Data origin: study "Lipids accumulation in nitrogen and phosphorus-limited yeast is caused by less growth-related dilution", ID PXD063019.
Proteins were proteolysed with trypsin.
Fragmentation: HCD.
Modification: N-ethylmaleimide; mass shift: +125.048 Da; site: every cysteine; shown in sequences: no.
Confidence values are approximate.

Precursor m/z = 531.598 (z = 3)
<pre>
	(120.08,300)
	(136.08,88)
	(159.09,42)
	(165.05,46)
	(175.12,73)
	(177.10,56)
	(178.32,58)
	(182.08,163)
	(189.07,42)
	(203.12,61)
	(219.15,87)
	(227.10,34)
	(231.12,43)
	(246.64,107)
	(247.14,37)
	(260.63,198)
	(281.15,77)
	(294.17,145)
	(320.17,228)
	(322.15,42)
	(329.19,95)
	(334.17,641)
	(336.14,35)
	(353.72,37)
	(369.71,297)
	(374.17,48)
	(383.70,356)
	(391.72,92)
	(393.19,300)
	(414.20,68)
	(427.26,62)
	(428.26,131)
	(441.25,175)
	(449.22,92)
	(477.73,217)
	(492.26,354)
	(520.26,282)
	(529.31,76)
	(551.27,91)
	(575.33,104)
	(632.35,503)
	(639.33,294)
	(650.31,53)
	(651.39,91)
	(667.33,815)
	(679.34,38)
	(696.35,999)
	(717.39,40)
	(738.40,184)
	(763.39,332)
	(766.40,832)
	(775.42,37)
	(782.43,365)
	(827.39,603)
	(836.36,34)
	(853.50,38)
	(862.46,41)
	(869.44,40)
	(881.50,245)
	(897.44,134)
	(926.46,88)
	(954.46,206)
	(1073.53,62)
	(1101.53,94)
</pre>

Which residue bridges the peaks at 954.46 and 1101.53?
The observed gap, 147.07, agrees with the residue mass of phenylalanine (F), 147.07.

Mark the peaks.
175.12 [y1], 322.15 [y2], 393.19 [y3], 492.26 [y4], 246.64 [y4++], 639.33 [y5], 320.17 [y5++], 696.35 [y6], 827.39 [y7], 414.20 [y7++], 926.46 [y8], 1073.53 [y9], 650.31 [y11++], 294.17 [b2], 520.26 [b4], 260.63 [b4++], 667.33 [b5], 334.17 [b5++], 766.40 [b6], 383.70 [b6++], 897.44 [b7], 449.22 [b7++], 954.46 [b8], 477.73 [b8++], 1101.53 [b9], 551.27 [b9++], 329.19 [y3-CH4SO], 428.26 [y4-CH4SO], 575.33 [y5-CH4SO], 632.35 [y6-CH4SO], 763.39 [y7-CH4SO], 862.46 [y8-CH4SO], 738.40 [a6], 869.44 [a7], 189.07 [internal MG], 203.12 [internal VM-CO], 219.15 [internal FV-CO], 227.10 [internal PE], 231.12 [internal VM], 247.14 [internal FV], 336.14 [internal MGF], 374.17 [internal PEF], 120.08 [imm F]

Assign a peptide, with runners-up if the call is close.
RHPEFVMGFVAM(+15.99)R
Confidence in the match: 0.99

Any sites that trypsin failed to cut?
Missed sites: 1, after R1.

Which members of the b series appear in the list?
b2, b4, b5, b6, b7, b8 and b9.

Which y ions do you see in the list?
y1, y2, y3, y4, y5, y6, y7, y8, y9 and y11.

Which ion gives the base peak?
The ion at m/z 696.35 is y6, corresponding to the last 6 residues (GFVAMR), charge 1+.